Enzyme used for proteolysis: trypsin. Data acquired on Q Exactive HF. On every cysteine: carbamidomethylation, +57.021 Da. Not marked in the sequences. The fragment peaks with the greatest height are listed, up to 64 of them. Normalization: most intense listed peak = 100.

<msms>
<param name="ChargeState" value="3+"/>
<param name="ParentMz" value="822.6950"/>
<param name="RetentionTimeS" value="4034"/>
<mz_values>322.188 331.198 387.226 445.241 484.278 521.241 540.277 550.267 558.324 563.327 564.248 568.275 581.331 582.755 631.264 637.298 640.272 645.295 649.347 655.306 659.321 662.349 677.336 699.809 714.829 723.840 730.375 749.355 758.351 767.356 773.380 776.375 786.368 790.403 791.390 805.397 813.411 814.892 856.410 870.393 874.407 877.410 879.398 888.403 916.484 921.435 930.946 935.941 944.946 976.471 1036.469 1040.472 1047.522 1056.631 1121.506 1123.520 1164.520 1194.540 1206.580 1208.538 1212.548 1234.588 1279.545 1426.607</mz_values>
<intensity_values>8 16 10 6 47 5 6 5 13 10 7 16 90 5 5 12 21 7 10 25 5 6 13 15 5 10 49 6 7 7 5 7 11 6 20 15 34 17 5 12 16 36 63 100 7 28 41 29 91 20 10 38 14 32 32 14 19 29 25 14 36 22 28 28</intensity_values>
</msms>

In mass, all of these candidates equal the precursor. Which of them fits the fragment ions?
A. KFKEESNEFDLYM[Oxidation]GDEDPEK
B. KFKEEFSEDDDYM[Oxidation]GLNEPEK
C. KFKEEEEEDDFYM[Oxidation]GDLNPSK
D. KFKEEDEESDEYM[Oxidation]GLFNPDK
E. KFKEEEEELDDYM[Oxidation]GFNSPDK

KFKEEEEEDDFYM[Oxidation]GDLNPSK (C).

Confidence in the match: firm
Labelled peaks: [(331.198, "y3"), (445.241, "y4"), (558.324, "y5"), (582.755, "b9(2+)"), (631.264, "b10-H2O(2+)"), (640.272, "b10(2+)"), (662.349, "b5"), (730.375, "y7"), (773.380, "b6-H2O"), (791.390, "b6"), (813.411, "y8-CH4SO"), (877.410, "y8"), (976.471, "y9-CH4SO"), (1040.472, "y9"), (1164.520, "b9"), (1279.545, "b10"), (1426.607, "b11")]